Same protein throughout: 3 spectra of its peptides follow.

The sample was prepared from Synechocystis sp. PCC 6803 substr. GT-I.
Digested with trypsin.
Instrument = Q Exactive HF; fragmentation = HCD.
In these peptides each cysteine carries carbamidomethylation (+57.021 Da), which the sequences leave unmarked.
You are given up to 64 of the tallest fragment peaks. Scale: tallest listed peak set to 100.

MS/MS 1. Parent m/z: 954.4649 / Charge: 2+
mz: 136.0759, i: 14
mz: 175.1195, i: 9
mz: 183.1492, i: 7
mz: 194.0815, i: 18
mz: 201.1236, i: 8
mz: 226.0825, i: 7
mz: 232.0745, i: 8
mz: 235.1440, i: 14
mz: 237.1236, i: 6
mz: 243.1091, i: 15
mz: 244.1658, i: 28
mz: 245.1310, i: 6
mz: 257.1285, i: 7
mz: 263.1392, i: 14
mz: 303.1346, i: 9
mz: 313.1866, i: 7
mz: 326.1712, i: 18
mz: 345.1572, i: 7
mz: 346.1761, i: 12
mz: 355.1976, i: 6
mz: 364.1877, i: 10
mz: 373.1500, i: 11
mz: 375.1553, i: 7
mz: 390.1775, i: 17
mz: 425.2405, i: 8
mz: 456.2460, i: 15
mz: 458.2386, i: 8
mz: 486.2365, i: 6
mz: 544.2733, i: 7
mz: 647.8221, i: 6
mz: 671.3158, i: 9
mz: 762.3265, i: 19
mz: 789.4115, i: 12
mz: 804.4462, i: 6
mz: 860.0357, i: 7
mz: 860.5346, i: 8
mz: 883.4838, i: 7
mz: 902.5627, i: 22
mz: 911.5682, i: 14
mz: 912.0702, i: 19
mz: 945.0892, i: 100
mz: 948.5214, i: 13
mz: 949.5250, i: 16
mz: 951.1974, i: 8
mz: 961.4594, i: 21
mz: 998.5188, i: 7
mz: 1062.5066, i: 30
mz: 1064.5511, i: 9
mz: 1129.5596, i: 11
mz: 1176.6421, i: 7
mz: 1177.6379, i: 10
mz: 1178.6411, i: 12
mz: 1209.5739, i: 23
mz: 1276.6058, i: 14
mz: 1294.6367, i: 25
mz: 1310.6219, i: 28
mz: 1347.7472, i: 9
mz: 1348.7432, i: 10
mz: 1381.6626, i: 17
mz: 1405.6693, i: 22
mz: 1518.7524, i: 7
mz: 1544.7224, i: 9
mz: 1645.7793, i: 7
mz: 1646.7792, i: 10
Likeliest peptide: QNFIEFMDSLNLPDPK
Estimated confidence: near certain, 98%
Ions assigned:
m/z 226.0825: b2-NH3
m/z 243.1091: b2
m/z 244.1658: y2
m/z 326.1712: LPD internal
m/z 373.1500: b3-NH3
m/z 390.1775: b3
m/z 456.2460: y4
m/z 486.2365: b4-NH3
m/z 883.4838: y8
m/z 998.5188: y9
m/z 1129.5596: y10
m/z 1405.6693: y12
m/z 1518.7524: y13

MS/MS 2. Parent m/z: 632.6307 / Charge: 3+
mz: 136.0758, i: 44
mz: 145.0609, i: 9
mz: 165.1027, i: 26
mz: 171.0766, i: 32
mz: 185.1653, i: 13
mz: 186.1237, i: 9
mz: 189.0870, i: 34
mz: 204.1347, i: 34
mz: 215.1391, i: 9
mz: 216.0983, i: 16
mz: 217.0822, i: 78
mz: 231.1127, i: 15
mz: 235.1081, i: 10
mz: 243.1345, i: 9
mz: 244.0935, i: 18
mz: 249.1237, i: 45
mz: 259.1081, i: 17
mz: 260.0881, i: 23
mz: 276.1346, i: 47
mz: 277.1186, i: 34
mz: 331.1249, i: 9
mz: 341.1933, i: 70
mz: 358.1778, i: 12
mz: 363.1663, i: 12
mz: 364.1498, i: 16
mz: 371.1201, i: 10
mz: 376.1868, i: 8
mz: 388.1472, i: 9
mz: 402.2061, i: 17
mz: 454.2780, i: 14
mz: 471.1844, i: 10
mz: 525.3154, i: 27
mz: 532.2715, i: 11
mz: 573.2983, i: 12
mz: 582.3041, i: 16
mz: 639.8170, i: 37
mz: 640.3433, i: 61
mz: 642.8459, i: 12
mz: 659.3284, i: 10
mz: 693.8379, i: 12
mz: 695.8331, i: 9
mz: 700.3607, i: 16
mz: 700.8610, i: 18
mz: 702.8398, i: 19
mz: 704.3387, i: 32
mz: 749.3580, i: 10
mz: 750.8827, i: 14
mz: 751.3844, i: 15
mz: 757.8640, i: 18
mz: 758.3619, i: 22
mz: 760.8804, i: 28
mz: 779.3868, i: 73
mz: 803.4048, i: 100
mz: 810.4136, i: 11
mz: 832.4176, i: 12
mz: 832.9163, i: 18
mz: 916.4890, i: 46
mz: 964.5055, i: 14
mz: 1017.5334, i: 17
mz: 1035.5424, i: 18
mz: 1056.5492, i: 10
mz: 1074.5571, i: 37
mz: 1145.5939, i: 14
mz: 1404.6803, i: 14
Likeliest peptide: TDFQSGDAGTLYDAIHGK
Estimated confidence: near certain, 99%
Ions assigned:
m/z 136.0758: immonium Y
m/z 145.0609: SG internal
m/z 186.1237: y2-H2O
m/z 189.0870: a2
m/z 204.1347: y2
m/z 215.1391: TL internal
m/z 216.0983: QS internal
m/z 217.0822: b2
m/z 244.0935: GDA internal
m/z 260.0881: SGD internal
m/z 276.1346: FQ internal
m/z 331.1249: SGDA internal
m/z 341.1933: y3
m/z 363.1663: FQS internal
m/z 364.1498: b3
m/z 388.1472: QSGD internal
m/z 402.2061: y7 2+
m/z 454.2780: y4
m/z 525.3154: y5
m/z 573.2983: y11 2+
m/z 640.3433: y6
m/z 659.3284: y13 2+
m/z 693.8379: y14-H2O 2+
m/z 702.8398: y14 2+
m/z 757.8640: y15-H2O 2+
m/z 758.3619: y15-NH3 2+
m/z 803.4048: y7
m/z 916.4890: y8
m/z 1017.5334: y9
m/z 1056.5492: y10-H2O
m/z 1074.5571: y10
m/z 1145.5939: y11
m/z 1404.6803: y14

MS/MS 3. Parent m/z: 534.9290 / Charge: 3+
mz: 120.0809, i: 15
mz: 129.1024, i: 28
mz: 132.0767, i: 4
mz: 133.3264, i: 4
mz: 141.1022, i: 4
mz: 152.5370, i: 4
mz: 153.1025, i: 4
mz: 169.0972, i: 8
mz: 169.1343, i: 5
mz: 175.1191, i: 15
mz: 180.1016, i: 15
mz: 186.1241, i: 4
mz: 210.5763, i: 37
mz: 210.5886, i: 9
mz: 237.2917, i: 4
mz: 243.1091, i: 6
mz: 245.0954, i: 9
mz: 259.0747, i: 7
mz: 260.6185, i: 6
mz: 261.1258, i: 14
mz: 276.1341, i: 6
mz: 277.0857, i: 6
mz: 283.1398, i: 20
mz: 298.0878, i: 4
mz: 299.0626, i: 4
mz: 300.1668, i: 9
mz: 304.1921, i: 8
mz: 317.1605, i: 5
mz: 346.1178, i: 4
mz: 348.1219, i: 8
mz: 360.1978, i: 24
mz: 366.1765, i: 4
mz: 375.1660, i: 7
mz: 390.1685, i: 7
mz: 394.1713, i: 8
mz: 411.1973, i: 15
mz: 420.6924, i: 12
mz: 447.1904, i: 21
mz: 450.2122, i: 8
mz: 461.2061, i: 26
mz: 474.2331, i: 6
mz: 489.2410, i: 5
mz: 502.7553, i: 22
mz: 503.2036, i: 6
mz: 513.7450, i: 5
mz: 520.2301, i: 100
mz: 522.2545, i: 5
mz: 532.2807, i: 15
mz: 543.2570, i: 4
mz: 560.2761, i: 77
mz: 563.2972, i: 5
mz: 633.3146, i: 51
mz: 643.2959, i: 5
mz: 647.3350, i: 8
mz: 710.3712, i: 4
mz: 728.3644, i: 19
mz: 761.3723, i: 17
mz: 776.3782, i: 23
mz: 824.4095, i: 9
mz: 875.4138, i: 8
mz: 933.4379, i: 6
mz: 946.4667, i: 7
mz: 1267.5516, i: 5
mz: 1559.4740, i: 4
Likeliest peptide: IM[Oxidation]EAVPANQLCGQR
Estimated confidence: near certain, 99%
Ions assigned:
m/z 141.1022: PA-CO internal
m/z 169.0972: PA internal
m/z 175.1191: y1
m/z 243.1091: NQ internal
m/z 259.0747: M[Oxidation]E-H2O internal
m/z 260.6185: y4 2+
m/z 261.1258: b2
m/z 277.0857: M[Oxidation]E internal
m/z 283.1398: PAN internal
m/z 317.1605: y5 2+
m/z 346.1178: CGQ internal
m/z 348.1219: M[Oxidation]EA internal
m/z 360.1978: y3
m/z 390.1685: b3
m/z 411.1973: PANQ internal
m/z 447.1904: M[Oxidation]EAV internal
m/z 461.2061: b4
m/z 503.2036: y4-NH3
m/z 513.7450: y9-NH3 2+
m/z 520.2301: y4
m/z 522.2545: y9 2+
m/z 532.2807: a5
m/z 560.2761: b5
m/z 633.3146: y5
m/z 728.3644: b7
m/z 761.3723: y6
m/z 875.4138: y7

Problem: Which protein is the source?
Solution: Slr1259 protein (slr1259, P73799).

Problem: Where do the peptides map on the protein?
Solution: TDFQSGDAGTLYDAIHGK (141-158), QNFIEFMDSLNLPDPK (198-213), IMEAVPANQLCGQR (215-228).

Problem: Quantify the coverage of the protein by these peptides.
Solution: Coverage = 48/232 residues = 21%.